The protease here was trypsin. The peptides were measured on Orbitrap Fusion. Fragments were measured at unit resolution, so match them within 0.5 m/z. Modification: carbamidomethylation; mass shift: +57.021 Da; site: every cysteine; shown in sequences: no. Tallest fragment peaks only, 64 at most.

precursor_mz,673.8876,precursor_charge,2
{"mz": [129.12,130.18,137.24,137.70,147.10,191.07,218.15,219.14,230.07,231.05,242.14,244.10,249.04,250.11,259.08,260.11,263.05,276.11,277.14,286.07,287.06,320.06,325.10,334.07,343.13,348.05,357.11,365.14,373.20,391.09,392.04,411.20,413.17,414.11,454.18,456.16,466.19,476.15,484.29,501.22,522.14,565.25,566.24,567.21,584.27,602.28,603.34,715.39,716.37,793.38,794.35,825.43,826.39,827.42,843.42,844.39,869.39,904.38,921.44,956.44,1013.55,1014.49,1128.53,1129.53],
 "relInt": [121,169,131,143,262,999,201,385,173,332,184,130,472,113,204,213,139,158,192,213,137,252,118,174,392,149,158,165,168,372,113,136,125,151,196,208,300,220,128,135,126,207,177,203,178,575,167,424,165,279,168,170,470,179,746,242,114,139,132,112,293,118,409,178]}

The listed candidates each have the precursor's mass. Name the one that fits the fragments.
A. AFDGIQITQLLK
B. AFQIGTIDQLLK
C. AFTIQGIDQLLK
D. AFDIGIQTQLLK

A, peptide AFDGIQITQLLK. Ion matches (b and y): 14 for A, 8 for B, 9 for C and 11 for D.

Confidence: 99%
Peak labels: a2 at 191.07, y7 at 843.42, y5 at 602.28, y7-NH3 at 826.39, y6 at 715.39, y10 at 1128.53, b2 at 219.14, b4 at 391.09, y9 at 1013.55, y1 at 147.10, y7 iso1 at 844.39, a5 at 476.15, y2 at 260.11, y2-H2O at 242.14, y7-NH3 iso1 at 827.42, y5-H2O at 584.27, y10 iso1 at 1129.53, b3 at 334.07, y7-H2O at 825.43, y3 at 373.20, y5 iso1 at 603.34, y6 iso1 at 716.37, y4 at 501.22, y1-H2O at 129.12, y9 iso1 at 1014.49, b4 iso1 at 392.04, y8 or b9-H2O at 956.44